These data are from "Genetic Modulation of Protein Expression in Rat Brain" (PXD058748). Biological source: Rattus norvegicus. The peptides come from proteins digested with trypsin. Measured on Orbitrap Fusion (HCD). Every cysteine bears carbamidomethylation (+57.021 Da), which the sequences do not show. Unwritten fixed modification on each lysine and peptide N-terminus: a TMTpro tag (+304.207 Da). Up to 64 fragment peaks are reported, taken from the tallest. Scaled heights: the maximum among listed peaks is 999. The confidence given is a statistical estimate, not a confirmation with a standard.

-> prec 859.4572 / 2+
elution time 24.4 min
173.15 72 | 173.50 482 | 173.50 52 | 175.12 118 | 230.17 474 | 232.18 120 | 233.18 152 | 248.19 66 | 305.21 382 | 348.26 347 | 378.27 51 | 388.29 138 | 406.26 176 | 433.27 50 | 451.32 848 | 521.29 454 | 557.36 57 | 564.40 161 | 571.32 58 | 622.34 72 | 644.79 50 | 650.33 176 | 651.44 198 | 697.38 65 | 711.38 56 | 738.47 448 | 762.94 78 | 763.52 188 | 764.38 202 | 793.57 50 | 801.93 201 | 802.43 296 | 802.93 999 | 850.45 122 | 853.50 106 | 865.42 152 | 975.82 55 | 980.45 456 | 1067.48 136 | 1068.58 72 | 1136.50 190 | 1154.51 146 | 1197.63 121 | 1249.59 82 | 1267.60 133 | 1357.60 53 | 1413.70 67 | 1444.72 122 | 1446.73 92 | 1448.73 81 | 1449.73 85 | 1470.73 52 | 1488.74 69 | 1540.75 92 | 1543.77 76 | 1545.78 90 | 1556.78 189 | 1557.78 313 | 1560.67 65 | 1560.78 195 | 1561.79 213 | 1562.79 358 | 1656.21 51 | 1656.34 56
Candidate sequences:
1) TDENTDSSLK	0.99
PTMs: only the fixed ones | Elemental formula: C59[13C]14H122N14[15N]4O28 | Intensity explained: 43% | Backbone bonds with an ion: 9 of 9 | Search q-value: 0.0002 | Protein: Farnesyl diphosphate synthase (Rusc1, A0A8I5Y687) | Species: Rattus norvegicus | Precursor neutral mass: 1716.900 Da | Order not fixed by the main ion series: none
Peak identities:
305.21 tag ion
378.27 a1
406.26 b1
451.32 y1
521.29 b2
564.40 y2
622.34 a3
650.33 b3
651.44 y3
738.47 y4
764.38 b4
850.45 p-H2O²⁺
853.50 y5
865.42 b5
980.45 b6
1067.48 b7
1068.58 y7
1136.50 b8-H2O
1154.51 b8
1197.63 y8
1249.59 b9-H2O
1267.60 b9